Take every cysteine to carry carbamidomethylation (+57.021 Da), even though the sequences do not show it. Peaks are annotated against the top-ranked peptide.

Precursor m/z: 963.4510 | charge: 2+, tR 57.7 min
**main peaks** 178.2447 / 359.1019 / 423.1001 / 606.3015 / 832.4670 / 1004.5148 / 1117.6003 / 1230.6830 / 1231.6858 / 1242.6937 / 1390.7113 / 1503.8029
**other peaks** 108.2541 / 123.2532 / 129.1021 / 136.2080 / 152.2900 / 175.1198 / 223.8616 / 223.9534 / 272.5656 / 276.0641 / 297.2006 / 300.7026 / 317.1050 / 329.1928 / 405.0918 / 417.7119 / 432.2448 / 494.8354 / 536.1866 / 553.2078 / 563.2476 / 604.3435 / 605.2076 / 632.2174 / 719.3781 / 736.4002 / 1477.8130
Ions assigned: 175.1198 y1, 276.0641 b2, 329.1928 y3, 359.1019 b3-CH4SO, 405.0918 b3-H2O, 423.1001 b3, 536.1866 b4, 606.3015 y5, 632.2174 b5-CH4SO, 719.3781 y6, 832.4670 y7, 1004.5148 y9, 1117.6003 y10, 1230.6830 y11, 1231.6858 y11 isotope, 1390.7113 y12, 1503.8029 y13
Likeliest peptide: CDM(+15.99)LCILGDILNYGPR, almost certain
Modified residues: oxidation on M3 | Formula: C81H132N22O26S3 | Error: +1.5 ppm | Share of listed intensity explained: 67% | Bond coverage: 11 of 15 | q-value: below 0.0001

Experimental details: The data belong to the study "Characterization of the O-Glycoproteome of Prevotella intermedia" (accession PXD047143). Species sampled: Prevotella intermedia ATCC 25611 = DSM 20706. Experimental condition: strain: ATCC 25611. Proteins were subjected to digestion with trypsin. Data were collected on Orbitrap Fusion Lumos.